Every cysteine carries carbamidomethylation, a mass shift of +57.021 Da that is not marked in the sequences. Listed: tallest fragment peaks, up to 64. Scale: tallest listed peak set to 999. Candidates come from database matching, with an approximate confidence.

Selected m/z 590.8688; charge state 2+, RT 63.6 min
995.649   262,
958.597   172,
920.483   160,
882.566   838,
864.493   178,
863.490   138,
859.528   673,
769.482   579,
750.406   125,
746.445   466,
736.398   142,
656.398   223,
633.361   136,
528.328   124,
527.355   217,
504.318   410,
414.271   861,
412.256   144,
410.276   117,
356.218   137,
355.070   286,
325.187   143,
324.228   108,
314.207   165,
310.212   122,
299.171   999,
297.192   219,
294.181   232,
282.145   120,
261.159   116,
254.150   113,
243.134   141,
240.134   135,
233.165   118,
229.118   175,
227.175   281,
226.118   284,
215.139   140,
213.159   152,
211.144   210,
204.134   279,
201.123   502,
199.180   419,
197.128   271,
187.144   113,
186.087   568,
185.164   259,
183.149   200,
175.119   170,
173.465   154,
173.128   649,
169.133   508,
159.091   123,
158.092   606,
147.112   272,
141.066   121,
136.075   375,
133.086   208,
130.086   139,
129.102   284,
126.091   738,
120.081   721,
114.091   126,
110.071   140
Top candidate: NAIILQ(+0.98)LPIGK [0.99]
Theoretical neutral mass: 1179.7227 Da; Share of listed intensity explained: 36%; Cleavages seen: 8 of 10; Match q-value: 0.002; Neutral mass: 1179.723 Da
Interpreted peaks: y1-H2O 129.102 | y1-NH3 130.086 | y1 147.112 | a2 158.092 | b2 186.087 | y2 204.134 | b3-NH3 282.145 | b3 299.171 | int LPI 324.228 | int ILQ(+0.98) 356.218 | b4 412.256 | y4 414.271 | y5 527.355 | y6 656.398 | y7 769.482 | y8 882.566 | y9 995.649

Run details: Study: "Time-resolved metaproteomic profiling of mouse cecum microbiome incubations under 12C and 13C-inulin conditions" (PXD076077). Digest: trypsin. Acquisition: HCD on Orbitrap Fusion.